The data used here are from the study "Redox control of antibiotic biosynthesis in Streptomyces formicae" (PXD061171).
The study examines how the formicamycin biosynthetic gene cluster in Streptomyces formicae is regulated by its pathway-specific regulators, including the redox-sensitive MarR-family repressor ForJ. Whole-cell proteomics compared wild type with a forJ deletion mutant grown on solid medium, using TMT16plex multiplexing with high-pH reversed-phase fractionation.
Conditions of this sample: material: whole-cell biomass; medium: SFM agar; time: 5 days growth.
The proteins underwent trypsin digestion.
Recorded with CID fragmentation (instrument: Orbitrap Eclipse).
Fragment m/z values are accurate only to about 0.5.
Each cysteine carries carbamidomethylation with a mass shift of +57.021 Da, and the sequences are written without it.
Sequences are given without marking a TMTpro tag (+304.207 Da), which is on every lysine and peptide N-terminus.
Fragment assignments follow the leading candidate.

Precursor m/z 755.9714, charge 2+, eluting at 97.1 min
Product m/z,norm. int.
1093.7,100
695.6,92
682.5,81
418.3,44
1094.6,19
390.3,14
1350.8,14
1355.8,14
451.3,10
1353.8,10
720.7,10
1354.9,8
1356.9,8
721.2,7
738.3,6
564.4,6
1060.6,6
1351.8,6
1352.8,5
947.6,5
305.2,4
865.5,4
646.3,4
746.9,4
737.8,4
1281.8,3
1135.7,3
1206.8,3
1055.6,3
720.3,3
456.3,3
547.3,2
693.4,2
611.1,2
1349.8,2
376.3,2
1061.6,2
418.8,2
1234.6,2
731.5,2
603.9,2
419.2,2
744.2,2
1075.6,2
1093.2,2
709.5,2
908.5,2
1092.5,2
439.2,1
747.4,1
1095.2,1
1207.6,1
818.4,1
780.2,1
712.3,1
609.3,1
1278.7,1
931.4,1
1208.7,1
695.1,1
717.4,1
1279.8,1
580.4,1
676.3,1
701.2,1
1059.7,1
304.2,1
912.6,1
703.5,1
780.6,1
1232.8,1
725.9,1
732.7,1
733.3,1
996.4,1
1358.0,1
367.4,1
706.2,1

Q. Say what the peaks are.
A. 451.3 = y1, 564.4 = y2, 695.6 = y3, 865.5 = y5, 1093.7 = y7, 418.3 = b1, 646.3 = b3, 947.6 = b6, 1060.6 = b7, 390.3 = a1, 731.5 = a4, 746.9 = parent-H2O²⁺, 1061.6 = b7+i, 1094.6 = y7+i

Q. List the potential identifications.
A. IPMLGMIK (98%)

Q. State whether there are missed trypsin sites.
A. Missed sites: 0.

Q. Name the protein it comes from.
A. SRPBCC family protein (J4032_26935, A0ABY3WPP6), residues 117 to 124; number of other genes with the same peptide: 1.